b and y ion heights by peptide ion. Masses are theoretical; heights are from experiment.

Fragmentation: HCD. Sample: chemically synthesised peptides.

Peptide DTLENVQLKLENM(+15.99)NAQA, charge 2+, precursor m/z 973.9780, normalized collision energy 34
[217.082, 80] "b2",[218.114, 56] "y2",[289.151, 15] "y3",[330.166, 49] "b3",[403.194, 4] "y4"
[459.209, 64] "b4",[550.229, 4] "y5",[573.251, 47] "b5",[664.272, 7] "y6",[672.320, 100] "b6"
[800.378, 24] "b7",[865.425, 7] "b15^2",[913.463, 29] "b8",[916.465, 7] "y16^2",[1034.494, 17] "y9"
[1147.578, 13] "y10",[1154.642, 21] "b10",[1275.636, 7] "y11",[1283.684, 15] "b11"

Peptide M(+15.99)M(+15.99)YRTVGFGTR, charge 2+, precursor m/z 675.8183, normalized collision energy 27
[175.119, 100] "y1",[333.188, 22] "y3",[480.257, 19] "y4",[528.783, 41] "y9^2",[537.278, 50] "y5"
[602.301, 19] "y10^2",[737.394, 52] "y7",[814.359, 16] "b6",[1018.448, 25] "b8",[1176.518, 30] "b10"

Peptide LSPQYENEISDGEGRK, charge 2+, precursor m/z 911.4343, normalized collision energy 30
[201.123, 2] "b2",[360.235, 4] "y3",[546.299, 16] "y5",[589.298, 1] "b5",[661.326, 1] "y6"
[698.821, 4] "y12^2",[748.358, 12] "y7",[762.850, 3] "y13^2",[811.376, 100] "y14^2",[854.892, 12] "y15^2"
[861.442, 6] "y8",[961.426, 1] "b8",[990.485, 4] "y9",[1104.528, 10] "y10",[1233.571, 8] "y11"
[1396.634, 11] "y12"

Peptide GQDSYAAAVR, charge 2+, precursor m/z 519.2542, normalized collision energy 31
[175.119, 19] "y1",[186.087, 49] "b2",[274.187, 6] "y2",[301.114, 12] "b3",[345.224, 12] "y3"
[388.146, 6] "b4",[416.262, 30] "y4",[487.299, 66] "y5",[490.743, 5] "y9^2",[650.362, 39] "y6"
[737.394, 42] "y7",[852.421, 100] "y8"

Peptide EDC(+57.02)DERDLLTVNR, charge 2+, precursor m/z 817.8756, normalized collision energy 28
[175.119, 13] "y1",[289.162, 2] "y2",[388.230, 3] "y3",[489.278, 9] "y4",[493.791, 16] "y8^2"
[558.312, 90] "y9^2",[602.362, 6] "y5",[695.841, 100] "y11^2",[715.446, 20] "y6",[753.354, 18] "y12^2"
[830.473, 6] "y7",[920.305, 18] "b7",[1146.473, 5] "b9",[1247.521, 2] "b10",[1346.589, 3] "b11"
[1460.632, 6] "b12"

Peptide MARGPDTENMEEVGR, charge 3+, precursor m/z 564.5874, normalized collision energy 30
[175.119, 7] "y1",[232.140, 28] "y2",[314.647, 2] "b6^2",[331.209, 35] "y3",[359.186, 7] "b3"
[360.671, 5] "y6^2",[365.171, 8] "b7^2",[416.207, 3] "b4",[429.692, 8] "b8^2",[460.251, 76] "y4"
[486.714, 17] "b9^2",[552.234, 7] "b10^2",[589.294, 100] "y5",[628.287, 41] "b6",[720.334, 43] "y6"
[729.335, 28] "b7",[780.857, 8] "y14^2",[834.377, 43] "y7",[858.377, 37] "b8",[963.420, 2] "y8"
[972.420, 41] "b9",[1103.461, 3] "b10"